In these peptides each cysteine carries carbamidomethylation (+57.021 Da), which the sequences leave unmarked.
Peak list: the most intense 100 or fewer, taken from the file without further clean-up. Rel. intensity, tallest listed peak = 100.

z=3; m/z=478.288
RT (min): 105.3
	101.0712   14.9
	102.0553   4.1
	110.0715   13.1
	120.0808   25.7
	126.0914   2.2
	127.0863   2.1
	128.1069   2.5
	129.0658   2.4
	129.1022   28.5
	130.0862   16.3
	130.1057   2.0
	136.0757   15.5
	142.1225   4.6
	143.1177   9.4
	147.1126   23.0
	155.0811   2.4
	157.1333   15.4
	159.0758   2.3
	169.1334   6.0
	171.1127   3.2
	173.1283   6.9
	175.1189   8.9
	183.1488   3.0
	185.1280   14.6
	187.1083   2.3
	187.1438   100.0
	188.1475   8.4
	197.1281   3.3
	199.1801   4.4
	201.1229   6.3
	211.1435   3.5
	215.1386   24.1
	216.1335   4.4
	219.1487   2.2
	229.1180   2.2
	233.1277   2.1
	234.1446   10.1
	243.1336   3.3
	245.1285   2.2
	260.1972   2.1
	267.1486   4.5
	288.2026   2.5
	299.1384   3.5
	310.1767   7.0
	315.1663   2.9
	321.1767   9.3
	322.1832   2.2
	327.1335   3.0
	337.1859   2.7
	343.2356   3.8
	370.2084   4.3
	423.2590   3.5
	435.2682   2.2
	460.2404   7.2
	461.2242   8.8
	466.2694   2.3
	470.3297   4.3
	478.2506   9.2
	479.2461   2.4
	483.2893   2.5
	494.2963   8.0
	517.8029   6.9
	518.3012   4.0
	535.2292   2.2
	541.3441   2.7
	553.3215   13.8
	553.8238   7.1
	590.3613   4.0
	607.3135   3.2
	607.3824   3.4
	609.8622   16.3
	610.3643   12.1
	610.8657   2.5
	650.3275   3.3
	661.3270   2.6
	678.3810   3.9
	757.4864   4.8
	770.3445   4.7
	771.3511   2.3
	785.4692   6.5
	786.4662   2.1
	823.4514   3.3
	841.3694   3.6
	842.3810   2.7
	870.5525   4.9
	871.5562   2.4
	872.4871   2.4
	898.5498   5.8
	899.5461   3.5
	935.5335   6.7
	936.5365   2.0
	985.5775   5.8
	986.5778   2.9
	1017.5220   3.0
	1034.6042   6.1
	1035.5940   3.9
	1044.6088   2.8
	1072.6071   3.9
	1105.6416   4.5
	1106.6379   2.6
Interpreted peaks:
y1: 147.11
y2: 234.14
y3: 321.18
y6: 678.38
y8: 935.53
y9: 1034.60
y9++: 517.80
y10: 1105.64
y10++: 553.32
y11++: 609.86
b2: 215.14
y1-H2O: 129.10
y1-NH3: 130.09
y2-H2O: 216.13
b2-H2O: 197.13
a2: 187.14
int AV-CO: 143.12
int LA-CO: 157.13
int AV: 171.11
int VT-CO: 173.13
int LA: 185.13
int VT: 201.12
int PF: 245.13
immonium F: 120.08
y1-H2O isotope: 130.11
a2 isotope: 188.15
y3 isotope: 322.18
y9++ isotope: 518.30
y10++ isotope: 553.82
y11++ isotope: 610.36
y11++ 2nd isotope: 610.87
y8 isotope: 936.54
y10 isotope: 1106.64
Peptide matches:
1. TLLAVTRPFISSK	50%
2. TILAVTRPFISSK	50%
Measured neutral mass: 1431.842 Da

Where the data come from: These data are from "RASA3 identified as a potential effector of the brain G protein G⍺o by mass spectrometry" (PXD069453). The material is from Mus musculus. Recorded for this sample: material: whole brain lysate immunoprecipitate; treatment: anti-Gαo IP, GTPγS; dose: 100 µM nucleotide; extract: gel plug in-gel tryptic digest. Proteolytic enzyme: trypsin. Note that the data were acquired on Q Exactive Plus with HCD fragmentation.